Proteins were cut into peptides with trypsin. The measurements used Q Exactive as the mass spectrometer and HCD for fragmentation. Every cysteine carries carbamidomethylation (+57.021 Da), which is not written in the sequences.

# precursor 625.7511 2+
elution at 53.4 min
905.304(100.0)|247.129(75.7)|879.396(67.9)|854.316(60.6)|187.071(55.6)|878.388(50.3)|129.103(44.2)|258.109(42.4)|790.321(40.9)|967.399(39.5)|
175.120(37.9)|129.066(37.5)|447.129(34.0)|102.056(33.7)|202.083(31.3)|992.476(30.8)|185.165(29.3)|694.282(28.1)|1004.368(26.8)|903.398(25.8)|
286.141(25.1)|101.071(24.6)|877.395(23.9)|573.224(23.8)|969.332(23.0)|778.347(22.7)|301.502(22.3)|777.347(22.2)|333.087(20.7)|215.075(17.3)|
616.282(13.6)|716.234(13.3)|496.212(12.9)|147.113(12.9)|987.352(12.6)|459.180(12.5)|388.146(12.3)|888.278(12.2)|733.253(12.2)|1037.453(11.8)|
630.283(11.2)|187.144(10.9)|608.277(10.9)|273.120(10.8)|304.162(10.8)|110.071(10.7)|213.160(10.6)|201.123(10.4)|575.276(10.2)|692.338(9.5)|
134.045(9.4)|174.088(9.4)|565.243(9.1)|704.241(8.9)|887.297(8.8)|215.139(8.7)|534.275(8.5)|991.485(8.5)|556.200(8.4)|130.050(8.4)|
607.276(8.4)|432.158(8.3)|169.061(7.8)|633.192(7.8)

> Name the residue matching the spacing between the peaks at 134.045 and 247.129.
Between the peaks lies a gap of 113.084, matching leucine or isoleucine (L/I), for which the residue mass is 113.084.

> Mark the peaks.
134.045 y1
247.129 y2
202.083 b2
273.120 b3
388.146 b4
459.180 b5
573.224 b6
733.253 b7
905.304 b9
1004.368 b10
556.200 b6-NH3
716.234 b7-NH3
887.297 b9-H2O
888.278 b9-NH3
987.352 b10-NH3
174.088 a2
258.109 internal ADA
333.087 internal CGD
447.129 internal NCGD

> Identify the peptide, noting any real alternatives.
  NSADANCGDVID | very high

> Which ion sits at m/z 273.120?
m/z 273.120, ion b3, the first 3 residues (NSA), charge 1+.

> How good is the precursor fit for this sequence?
Computed m/z 625.7513, giving -0.4 ppm error.